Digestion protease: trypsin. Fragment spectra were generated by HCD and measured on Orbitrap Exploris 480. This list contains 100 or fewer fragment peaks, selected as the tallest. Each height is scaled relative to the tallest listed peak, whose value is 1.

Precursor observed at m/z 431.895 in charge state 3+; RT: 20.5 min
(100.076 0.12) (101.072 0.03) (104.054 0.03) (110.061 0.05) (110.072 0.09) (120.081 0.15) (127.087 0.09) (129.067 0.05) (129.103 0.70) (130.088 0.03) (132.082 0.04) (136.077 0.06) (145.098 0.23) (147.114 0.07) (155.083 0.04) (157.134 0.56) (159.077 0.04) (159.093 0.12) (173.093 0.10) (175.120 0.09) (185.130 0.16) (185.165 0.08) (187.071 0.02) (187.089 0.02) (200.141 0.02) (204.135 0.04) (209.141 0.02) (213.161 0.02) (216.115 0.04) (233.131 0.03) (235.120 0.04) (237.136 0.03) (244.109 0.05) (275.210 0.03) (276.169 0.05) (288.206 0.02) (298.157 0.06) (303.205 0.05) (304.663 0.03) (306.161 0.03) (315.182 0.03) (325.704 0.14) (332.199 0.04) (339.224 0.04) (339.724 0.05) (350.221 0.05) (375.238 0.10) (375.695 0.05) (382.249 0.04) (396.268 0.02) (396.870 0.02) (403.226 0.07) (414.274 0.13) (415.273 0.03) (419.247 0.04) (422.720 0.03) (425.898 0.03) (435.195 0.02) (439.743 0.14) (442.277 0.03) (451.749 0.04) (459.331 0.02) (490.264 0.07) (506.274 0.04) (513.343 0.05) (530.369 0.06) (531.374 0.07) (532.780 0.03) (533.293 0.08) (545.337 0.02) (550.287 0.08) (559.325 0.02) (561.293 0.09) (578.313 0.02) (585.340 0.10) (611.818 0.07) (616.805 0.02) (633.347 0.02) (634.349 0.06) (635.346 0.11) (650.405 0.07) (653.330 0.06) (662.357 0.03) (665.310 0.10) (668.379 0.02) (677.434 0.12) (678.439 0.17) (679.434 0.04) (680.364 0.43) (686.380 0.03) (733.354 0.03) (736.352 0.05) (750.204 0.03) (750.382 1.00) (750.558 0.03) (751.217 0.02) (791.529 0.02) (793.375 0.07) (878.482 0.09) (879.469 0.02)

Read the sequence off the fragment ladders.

The precursor's neutral mass is 1292.663 Da, given m/z 431.895 and charge 3+.

y ladder (C-terminus first), start = water + proton (19.018):
y1 175.120: +156.102 = R
y2 276.169: +101.049 = T
y3 375.238: +99.069 = V
y4 490.264: +115.026 = D
y5 653.330: +163.066 = Y
y6 750.382: +97.052 = P
y7 878.482: +128.100 = K
Mass difference, last y ion to MH+: 415.19 = a stretch that the mass alone does not identify

These singly charged ions give only part of the sequence: [415.19 Da]KPYDVTR.

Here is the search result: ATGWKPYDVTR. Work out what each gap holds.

415.19: ATGW, 415.186 by calculation
Calculated mass 1292.651 Da; observed 1292.663 Da.

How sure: 0.99
Annotation: 136.077 imm. Y, 145.098 a2+, 155.083 b2-H2O+, 159.093 imm. W, 173.093 b2+, 175.120 y1+, 276.169 y2+, 375.238 y3+, 375.695 y6++, 439.743 y7++, 490.264 y4+, 532.780 y8++, 561.293 y9++, 611.818 y10++, 653.330 y5+, 733.354 y6-NH3+, 750.382 y6+, 878.482 y7+